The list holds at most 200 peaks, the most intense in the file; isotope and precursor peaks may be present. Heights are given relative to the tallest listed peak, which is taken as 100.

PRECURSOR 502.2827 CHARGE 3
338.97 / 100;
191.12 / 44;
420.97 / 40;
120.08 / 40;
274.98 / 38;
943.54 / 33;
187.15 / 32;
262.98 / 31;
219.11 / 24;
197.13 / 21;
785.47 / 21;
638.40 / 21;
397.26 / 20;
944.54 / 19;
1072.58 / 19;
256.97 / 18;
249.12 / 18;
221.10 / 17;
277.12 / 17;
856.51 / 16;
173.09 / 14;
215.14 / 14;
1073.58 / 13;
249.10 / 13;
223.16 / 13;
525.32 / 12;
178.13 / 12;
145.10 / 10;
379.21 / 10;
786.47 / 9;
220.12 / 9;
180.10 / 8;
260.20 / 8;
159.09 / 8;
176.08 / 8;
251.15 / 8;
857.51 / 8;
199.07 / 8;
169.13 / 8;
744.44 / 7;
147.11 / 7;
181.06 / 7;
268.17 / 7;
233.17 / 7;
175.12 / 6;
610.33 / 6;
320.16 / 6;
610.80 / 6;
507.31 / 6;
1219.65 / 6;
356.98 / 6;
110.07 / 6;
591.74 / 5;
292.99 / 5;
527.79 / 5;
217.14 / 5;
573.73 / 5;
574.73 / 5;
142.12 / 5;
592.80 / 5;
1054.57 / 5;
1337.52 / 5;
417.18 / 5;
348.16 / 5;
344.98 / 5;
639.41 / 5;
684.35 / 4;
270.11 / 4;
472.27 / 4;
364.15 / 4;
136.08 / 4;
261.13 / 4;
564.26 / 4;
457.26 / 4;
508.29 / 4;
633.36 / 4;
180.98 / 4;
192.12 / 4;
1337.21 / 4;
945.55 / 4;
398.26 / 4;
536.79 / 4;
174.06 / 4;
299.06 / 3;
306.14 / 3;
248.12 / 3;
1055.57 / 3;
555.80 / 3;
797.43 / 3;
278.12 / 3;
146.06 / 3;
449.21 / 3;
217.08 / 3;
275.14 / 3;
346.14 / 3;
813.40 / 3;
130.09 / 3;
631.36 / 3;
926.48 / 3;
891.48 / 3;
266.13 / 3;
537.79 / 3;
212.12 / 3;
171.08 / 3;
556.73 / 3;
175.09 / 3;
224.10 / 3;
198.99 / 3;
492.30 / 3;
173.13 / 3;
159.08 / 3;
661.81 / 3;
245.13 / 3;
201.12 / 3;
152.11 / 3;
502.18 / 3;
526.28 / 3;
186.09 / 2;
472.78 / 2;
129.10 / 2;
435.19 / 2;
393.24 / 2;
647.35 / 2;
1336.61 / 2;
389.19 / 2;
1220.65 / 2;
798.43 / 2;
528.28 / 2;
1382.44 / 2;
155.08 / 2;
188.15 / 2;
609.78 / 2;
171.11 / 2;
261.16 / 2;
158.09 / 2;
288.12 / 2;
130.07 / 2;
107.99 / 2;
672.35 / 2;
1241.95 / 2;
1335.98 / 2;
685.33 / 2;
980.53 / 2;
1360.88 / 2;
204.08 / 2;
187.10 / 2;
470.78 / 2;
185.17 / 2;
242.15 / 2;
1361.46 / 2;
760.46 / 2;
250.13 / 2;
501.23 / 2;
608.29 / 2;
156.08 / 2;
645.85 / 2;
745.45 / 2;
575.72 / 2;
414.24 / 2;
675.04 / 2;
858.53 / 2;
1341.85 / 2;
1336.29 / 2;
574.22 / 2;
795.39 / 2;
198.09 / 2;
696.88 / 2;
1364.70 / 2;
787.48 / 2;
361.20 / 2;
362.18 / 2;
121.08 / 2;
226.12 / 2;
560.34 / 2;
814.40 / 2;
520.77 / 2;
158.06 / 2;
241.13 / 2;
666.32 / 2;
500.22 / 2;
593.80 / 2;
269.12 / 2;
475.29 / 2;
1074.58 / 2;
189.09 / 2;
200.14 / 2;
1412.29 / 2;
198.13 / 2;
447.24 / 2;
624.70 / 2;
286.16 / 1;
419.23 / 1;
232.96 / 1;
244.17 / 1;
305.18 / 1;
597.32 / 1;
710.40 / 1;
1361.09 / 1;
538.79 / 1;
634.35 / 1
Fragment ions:
y1 +K	147.11
y2 +I	260.20
y3 +H	397.26
y4 +Q	525.32
y5 +L	638.40
y6 +F	785.47
y6(2+)	393.24
y7 +A	856.51
y8 +S	943.54
y8(2+)	472.27
y9 +E	1072.58
y9(2+)	536.79
y10 +F	1219.65
y10(2+)	610.33
y11(2+) +A	645.85
b2 +IT	215.14
y1-H2O	129.10
y1-NH3	130.09
y4-H2O	507.31
y4-NH3	508.29
y9-H2O	1054.57
y9-H2O(2+)	527.79
y9-NH3(2+)	528.28
b2-H2O	197.13
b3-H2O	268.17
a2	187.15
int(ESA-H2O)	270.11
int(ESA)	288.12
int(SAF)	306.14
int(TAF)	320.16
int(FES-H2O)	346.14
int(AFE)	348.16
int(FES)	364.15
int(LQH)	379.21
int(AFES)	435.19
int(TAFE)	449.21
int(LQHI)	492.30
H immonium	110.07
F immonium	120.08
F immonium+i	121.08
a2+i	188.15
b2-H2O+i	198.13
y3+i	398.26
y8(2+)+i	472.78
y6+i	786.47
y6+2i	787.48
y7+i	857.51
y8+i	944.54
y8+2i	945.55
y9-H2O+i	1055.57
y9+i	1073.58
y9+2i	1074.58
y10+i	1220.65
Ranked matches:
1. ITAFESAFLQHIK (prob. 99%)
PTMs: none
Error: +11.8 ppm
Share of listed intensity explained: 36%
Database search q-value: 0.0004
Protein match: ATP synthase subunit alpha (MGAL_10B056553, A0A8B6CRC1)
Protein positions: 502-514
Neutral mass: 1503.826 Da
Residues whose order the peaks leave open: I1-T2

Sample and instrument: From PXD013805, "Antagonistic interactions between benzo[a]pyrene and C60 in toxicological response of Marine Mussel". The sample derives from Mytilus galloprovincialis. The sample: material: digestive gland. For digestion, trypsin was used. Spectra from LTQ Orbitrap Velos.